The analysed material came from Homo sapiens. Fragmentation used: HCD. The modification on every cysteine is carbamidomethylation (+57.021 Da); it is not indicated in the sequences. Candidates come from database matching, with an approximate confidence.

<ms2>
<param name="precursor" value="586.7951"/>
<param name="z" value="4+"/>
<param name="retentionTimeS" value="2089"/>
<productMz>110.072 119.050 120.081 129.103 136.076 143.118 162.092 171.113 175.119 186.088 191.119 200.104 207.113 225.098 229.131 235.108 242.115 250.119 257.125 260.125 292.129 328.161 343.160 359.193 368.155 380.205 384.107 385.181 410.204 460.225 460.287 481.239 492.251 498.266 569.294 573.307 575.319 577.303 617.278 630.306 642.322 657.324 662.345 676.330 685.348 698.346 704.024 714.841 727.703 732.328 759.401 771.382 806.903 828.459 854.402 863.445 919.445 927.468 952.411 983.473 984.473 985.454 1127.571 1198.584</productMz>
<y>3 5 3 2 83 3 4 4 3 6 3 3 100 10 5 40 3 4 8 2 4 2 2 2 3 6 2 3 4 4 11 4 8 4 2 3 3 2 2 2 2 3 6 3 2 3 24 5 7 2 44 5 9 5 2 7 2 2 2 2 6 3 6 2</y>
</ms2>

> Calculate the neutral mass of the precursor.
From (m/z − 1.00728) × 4 we get 2343.151 Da.

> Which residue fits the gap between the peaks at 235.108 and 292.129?
Taking the difference yields 57.021, in agreement with glycine (G), residue mass 57.021.

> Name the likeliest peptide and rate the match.
YAGGAAQLALDKSDSHPSDALTR
Probability correct: 99%

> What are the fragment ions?
207.11 (a2), 136.08 (immonium Y), 759.40 (y7), 235.11 (b2), 704.02 (y21(3+)), 460.29 (y4), 225.10 (internal-SH), 806.90 (y15(2+)), 492.25 (y9(2+)), 257.13 (internal-AGGA), 727.70 (y22(3+)), 863.45 (y16(2+)), 380.21 (y7(2+)), 186.09 (internal-AGG), 662.35 (y6), 771.38 (y14(2+)), 714.84 (y13(2+)), 292.13 (b3), 575.32 (y5), 175.12 (y1), 200.10 (internal-AQ), 657.32 (y12(2+)), 110.07 (immonium H), 927.47 (y17(2+)), 642.32 (y18(3+)), 328.16 (internal-GAAQ)

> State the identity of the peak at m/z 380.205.
The peak at m/z 380.205 comes from y7(2+), that is, the last 7 residues (PSDALTR), charge 2+.

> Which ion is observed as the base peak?
The peak at m/z 207.113 is assigned to a2, which represents the first 2 residues (YA), charge 1+, minus CO.